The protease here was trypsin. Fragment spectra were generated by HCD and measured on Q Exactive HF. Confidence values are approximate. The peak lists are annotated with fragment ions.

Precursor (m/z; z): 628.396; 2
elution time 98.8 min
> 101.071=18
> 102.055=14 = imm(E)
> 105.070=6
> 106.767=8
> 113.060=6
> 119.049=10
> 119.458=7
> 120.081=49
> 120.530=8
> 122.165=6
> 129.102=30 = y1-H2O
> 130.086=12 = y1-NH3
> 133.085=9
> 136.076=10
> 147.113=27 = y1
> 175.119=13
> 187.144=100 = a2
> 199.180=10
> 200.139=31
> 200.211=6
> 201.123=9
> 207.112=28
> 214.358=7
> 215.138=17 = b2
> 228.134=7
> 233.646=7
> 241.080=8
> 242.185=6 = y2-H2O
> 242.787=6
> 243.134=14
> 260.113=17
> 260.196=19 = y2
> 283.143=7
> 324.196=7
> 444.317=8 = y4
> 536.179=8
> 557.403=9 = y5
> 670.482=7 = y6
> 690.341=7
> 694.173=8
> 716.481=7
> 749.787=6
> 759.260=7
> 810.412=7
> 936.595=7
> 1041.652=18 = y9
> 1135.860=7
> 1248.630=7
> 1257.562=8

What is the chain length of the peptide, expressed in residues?
Residue count: 11.

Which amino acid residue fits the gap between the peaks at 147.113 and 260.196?
The spacing of 113.083 matches leucine or isoleucine (L/I), whose residue mass is 113.084.

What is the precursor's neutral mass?
Mass (neutral) 1254.777 Da, computed as (m/z − 1.00728) × 2.

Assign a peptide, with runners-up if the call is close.
TIEELLLAILK (prob. 0.99)

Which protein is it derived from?
Nucleolar pre-ribosomal-associated protein 1 (Urb1, Q571H0), residues 1004 to 1014.